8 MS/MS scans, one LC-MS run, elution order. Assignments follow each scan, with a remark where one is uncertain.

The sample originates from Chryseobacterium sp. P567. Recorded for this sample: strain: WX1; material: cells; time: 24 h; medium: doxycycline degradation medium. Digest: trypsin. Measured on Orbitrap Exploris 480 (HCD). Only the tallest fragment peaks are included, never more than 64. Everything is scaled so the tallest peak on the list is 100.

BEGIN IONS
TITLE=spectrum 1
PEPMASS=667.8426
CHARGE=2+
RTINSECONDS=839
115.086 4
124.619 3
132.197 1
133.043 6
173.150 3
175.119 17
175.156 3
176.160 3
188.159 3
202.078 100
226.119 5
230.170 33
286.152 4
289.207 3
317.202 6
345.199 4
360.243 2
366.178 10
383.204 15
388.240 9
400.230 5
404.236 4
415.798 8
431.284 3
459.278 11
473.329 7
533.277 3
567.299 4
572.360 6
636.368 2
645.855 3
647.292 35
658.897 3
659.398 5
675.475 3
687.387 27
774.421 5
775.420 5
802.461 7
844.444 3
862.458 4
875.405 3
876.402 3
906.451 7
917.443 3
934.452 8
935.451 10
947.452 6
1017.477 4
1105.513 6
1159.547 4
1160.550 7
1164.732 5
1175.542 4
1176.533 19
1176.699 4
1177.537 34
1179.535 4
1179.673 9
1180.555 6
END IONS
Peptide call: (+229.16)-SAALDSC(+57.02)PQR at M+1 99%
Measured neutral mass: 1333.671 Da (M+1 peak)
Interpreted peaks:
647.29 → y5
230.17 → whole tag
687.39 → b5
175.12 → y1
383.20 → y3-NH3
459.28 → b3
935.45 → b7+i
388.24 → b2
934.45 → b7
906.45 → a7
133.04 → immonium C(cam)
572.36 → b4
317.20 → b1
775.42 → b6+i
774.42 → b6
400.23 → y3
286.15 → y2-NH3
1017.48 → y9
876.40 → y7+i
289.21 → a1
875.41 → y7
431.28 → a3
360.24 → a2

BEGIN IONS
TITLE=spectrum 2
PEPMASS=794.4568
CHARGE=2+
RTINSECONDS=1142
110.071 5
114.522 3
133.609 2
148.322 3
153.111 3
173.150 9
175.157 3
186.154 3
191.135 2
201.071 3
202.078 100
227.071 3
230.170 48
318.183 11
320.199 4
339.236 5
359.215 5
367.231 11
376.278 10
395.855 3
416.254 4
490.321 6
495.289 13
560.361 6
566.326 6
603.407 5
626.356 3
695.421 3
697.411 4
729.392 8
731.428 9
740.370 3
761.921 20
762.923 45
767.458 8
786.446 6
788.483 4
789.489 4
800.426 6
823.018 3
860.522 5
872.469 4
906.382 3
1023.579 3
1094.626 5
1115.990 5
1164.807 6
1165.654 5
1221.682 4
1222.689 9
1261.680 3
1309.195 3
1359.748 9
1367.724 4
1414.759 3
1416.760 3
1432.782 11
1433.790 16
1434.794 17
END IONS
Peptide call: (+229.16)-HGAAYAANLNK(+229.16) 99%
Error: +3.5 ppm
Measured neutral mass: 1586.899 Da
Interpreted peaks:
230.17 → whole tag
495.29 → b3
367.23 → b1
376.28 → y1
729.39 → b5
566.33 → b4
490.32 → y2
800.43 → b6
339.24 → a1
603.41 → y3
110.07 → immonium H
1221.68 → y10
788.48 → y5

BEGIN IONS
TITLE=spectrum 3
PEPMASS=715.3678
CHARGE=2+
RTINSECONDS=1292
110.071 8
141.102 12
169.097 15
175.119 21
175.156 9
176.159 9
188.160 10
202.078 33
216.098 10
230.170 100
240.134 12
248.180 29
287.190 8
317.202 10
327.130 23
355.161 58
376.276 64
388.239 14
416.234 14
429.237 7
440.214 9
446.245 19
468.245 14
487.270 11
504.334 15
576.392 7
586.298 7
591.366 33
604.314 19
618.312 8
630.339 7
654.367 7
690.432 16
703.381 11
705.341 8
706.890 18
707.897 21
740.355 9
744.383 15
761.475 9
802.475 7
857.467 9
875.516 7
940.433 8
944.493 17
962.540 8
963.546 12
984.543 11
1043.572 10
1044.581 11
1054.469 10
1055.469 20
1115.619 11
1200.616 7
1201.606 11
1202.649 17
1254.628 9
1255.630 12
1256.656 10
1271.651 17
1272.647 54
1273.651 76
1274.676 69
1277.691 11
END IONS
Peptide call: (+229.16)-GEAMSAYDK(+229.16) 75%
Measured neutral mass: 1428.721 Da
Interpreted peaks:
230.17 → whole tag
376.28 → y1
388.24 → a2
416.23 → b2
487.27 → b3
1054.47 → b8
705.34 → b5
618.31 → b4
287.19 → b1
654.37 → y3

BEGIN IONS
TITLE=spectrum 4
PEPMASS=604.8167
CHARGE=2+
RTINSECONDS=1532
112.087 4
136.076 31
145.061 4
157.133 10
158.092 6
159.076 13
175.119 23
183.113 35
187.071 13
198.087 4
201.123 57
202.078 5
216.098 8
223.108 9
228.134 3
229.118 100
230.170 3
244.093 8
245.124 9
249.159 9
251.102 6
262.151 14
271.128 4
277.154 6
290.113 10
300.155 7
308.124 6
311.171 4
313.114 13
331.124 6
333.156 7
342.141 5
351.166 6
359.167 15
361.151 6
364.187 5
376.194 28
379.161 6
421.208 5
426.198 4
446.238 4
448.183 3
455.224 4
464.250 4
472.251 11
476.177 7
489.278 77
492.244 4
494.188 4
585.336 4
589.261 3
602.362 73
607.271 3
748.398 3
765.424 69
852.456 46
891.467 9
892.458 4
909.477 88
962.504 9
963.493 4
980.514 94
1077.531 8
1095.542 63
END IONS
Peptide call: LDAGSYILNSR 99%
Error: -0.7 ppm
Measured neutral mass: 1207.619 Da
Interpreted peaks:
229.12 → b2
980.51 → y9
909.48 → y8
489.28 → y4
602.36 → y5
765.42 → y6
1095.54 → y10
201.12 → a2
852.46 → y7
136.08 → immonium Y
376.19 → y3
175.12 → y1
359.17 → y3-NH3
262.15 → y2
187.07 → int. DA
159.08 → int. DA-CO
472.25 → y4-NH3
290.11 → int. GSY-H2O
223.11 → int. SY-CO
245.12 → y2-NH3
962.50 → y9-H2O
891.47 → y8-H2O
249.16 → int. YI-CO
244.09 → int. DAG
1077.53 → y10-H2O
216.10 → int. AGS
300.16 → b3
251.10 → int. SY
158.09 → y1-NH3
331.12 → int. DAGS
277.15 → int. YI
308.12 → int. GSY
379.16 → int. AGSY
421.21 → int. GSYI
364.19 → int. SYI
963.49 → y9-NH3
585.34 → y5-NH3
198.09 → int. AGS-H2O
145.06 → int. GS
892.46 → y8-NH3
426.20 → b5-H2O
112.09 → immonium R-NH3
446.24 → y8-H2O²⁺
589.26 → b6-H2O
748.40 → y6-NH3
228.13 → int. LN
607.27 → b6

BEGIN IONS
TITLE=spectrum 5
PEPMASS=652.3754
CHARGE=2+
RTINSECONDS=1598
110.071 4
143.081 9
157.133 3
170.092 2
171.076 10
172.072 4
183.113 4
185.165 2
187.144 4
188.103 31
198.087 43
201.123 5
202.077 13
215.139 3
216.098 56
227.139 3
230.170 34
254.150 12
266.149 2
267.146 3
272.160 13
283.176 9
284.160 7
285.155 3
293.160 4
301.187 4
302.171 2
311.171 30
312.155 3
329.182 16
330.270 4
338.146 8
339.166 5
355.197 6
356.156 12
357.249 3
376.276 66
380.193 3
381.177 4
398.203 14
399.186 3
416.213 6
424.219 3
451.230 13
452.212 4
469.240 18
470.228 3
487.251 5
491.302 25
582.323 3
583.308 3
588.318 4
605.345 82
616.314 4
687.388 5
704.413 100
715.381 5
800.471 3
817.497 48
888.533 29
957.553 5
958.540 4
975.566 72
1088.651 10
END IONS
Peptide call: NTISAIVNDK(+229.16) 99%
Error: +1.2 ppm
Measured neutral mass: 1302.736 Da
Interpreted peaks:
704.41 → y4
605.35 → y3
975.57 → y7
376.28 → y1
216.10 → b2
817.50 → y5
198.09 → b2-H2O
230.17 → whole tag
188.10 → a2
311.17 → b3-H2O
888.53 → y6
491.30 → y2
469.24 → b5-H2O
329.18 → b3
398.20 → b4-H2O
272.16 → int. ISA
254.15 → int. ISA-H2O
1088.65 → y8
284.16 → int. TIS-H2O
416.21 → b4
487.25 → b5
201.12 → int. IS
687.39 → y4-NH3
957.55 → y7-H2O
588.32 → y3-NH3
958.54 → y7-NH3
187.14 → int. TI-CO
183.11 → int. IS-H2O
301.19 → a3
312.16 → b3-NH3
582.32 → b6-H2O
399.19 → b4-NH3
215.14 → int. TI
583.31 → b6-NH3
470.23 → b5-NH3
800.47 → y5-NH3
302.17 → int. TIS

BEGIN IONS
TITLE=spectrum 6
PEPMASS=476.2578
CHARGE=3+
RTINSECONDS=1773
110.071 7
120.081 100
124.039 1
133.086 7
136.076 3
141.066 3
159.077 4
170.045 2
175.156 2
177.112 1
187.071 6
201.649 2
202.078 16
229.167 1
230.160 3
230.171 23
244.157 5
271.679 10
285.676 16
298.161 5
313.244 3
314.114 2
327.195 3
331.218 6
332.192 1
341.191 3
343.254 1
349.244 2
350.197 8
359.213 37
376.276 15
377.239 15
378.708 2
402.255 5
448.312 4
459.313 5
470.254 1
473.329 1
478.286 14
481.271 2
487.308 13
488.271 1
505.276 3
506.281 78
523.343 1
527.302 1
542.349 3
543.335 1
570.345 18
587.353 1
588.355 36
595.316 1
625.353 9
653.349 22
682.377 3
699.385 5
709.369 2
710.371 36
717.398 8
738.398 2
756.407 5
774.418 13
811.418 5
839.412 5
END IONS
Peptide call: (+229.16)-EFFGEET(-18.01)K(+229.16) 90%
Error: -2.1 ppm
Measured neutral mass: 1425.752 Da
Interpreted peaks:
120.08 → immonium F
506.28 → b2
359.21 → b1
710.37 → b4
588.36 → y3
230.17 → whole tag
653.35 → b3
570.35 → y3-H2O
285.68 → y3-H2O²⁺
376.28 → y1
478.29 → a2
774.42 → y5
625.35 → a3
717.40 → y4
350.20 → y4-H2O²⁺
187.07 → int. GE
331.22 → a1
839.41 → b5
811.42 → a5
699.39 → y4-H2O
756.41 → y5-H2O
459.31 → y2
159.08 → int. GE-CO
682.38 → a4
230.16 → y2²⁺
378.71 → y5-H2O²⁺
488.27 → b2-H2O
470.25 → prec-H2O³⁺

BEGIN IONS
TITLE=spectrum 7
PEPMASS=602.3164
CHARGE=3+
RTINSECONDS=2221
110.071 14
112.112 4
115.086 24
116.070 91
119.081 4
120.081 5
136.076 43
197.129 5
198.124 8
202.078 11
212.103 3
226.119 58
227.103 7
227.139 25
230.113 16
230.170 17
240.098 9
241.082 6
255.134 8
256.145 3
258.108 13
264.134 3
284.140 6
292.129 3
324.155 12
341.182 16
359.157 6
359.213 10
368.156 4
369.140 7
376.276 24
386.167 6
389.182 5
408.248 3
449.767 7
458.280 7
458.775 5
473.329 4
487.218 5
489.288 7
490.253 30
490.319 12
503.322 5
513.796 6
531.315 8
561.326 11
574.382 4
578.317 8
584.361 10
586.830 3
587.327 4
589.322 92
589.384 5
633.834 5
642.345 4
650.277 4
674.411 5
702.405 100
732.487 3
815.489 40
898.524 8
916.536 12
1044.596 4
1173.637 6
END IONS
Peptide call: (+229.16)-EMVILTQEQYPQP 99%
Error: -0.3 ppm
Measured neutral mass: 1803.927 Da
Interpreted peaks:
702.41 → b4
589.32 → b3
116.07 → y1
226.12 → y2-H2O
136.08 → immonium Y
815.49 → b5
490.25 → b2
230.17 → whole tag
341.18 → y3
230.11 → int. TQ
258.11 → int. QE
916.54 → b6
324.16 → y3-NH3
561.33 → a3
359.21 → b1
240.10 → int. QE-H2O
898.52 → b6-H2O
227.10 → y2-NH3
359.16 → int. TQE
1173.64 → b8
386.17 → int. QEQ
389.18 → int. QYP
674.41 → a4
487.22 → y4-NH3
368.16 → int. QEQ-H2O
1044.60 → b7
212.10 → int. TQ-H2O
292.13 → int. QY
264.13 → int. QY-CO

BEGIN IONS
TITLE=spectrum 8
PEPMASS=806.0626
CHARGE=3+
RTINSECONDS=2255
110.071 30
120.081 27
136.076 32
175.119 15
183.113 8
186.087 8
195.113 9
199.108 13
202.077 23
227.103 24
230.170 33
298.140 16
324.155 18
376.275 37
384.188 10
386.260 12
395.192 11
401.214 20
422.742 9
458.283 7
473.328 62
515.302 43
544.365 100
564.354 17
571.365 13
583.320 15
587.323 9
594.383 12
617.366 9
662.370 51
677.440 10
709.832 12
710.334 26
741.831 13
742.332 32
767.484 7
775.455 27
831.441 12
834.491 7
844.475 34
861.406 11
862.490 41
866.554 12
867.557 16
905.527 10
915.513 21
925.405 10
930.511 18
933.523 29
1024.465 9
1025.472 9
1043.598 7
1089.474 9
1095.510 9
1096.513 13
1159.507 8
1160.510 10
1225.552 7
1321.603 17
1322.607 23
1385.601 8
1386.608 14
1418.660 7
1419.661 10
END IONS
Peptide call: (+229.16)-GVEFLSAPPEAYYDM(+15.99)VPER at M+1 99%
Measured neutral mass: 2415.166 Da (M+1 peak)
Interpreted peaks:
662.37 → b4
515.30 → b3
862.49 → b6
844.48 → b6-H2O
230.17 → whole tag
136.08 → immonium Y
742.33 → y12²⁺+i
933.52 → b7
775.46 → b5
120.08 → immonium F
710.33 → y18³⁺
1322.61 → y11-CH4SO+i
915.51 → b7-H2O
401.21 → y3
324.16 → int. PPE
1321.60 → y11-CH4SO
298.14 → int. PEA
583.32 → y5-CH4SO
175.12 → y1
1386.61 → y11+i
1096.51 → y9-CH4SO+i
741.83 → y12²⁺
709.83 → y12-CH4SO²⁺
386.26 → b2
395.19 → int. APPE
861.41 → y7-CH4SO
384.19 → y3-NH3
1419.66 → y12-CH4SO+i
1160.51 → y9+i
905.53 → a7
925.41 → y7
1095.51 → y9-CH4SO
1159.51 → y9
1385.60 → y11
1418.66 → y12-CH4SO
834.49 → a6